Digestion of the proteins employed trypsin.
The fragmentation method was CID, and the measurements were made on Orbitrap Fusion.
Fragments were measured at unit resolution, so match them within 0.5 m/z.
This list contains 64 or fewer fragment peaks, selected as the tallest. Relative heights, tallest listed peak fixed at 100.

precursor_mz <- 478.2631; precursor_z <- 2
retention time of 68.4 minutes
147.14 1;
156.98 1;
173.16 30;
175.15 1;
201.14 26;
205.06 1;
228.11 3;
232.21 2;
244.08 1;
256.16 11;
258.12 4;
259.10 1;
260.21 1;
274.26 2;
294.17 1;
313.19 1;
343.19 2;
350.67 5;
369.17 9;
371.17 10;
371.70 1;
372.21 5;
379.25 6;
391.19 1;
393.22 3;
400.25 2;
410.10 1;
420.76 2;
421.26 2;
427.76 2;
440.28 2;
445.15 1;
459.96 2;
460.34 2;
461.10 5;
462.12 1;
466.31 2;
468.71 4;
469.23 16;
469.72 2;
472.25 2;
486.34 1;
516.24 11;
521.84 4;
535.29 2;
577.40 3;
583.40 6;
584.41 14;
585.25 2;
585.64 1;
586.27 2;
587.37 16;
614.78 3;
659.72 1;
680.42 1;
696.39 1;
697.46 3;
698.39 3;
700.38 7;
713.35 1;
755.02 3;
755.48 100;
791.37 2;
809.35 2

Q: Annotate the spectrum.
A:
m/z 173.16: a2
m/z 201.14: b2
m/z 258.12: b3
m/z 393.22: a4
m/z 469.23: p-18^2
m/z 535.29: y4
m/z 755.48: y6
m/z 809.35: b7

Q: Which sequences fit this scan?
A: TVGYQFLK
Confidence: 99%
Alternatives: -

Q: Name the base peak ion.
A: The peak at m/z 755.48 comes from y6, that is, the last 6 residues (GYQFLK), charge 1+.

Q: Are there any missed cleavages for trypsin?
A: No.

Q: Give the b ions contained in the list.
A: b2, b3 and b7.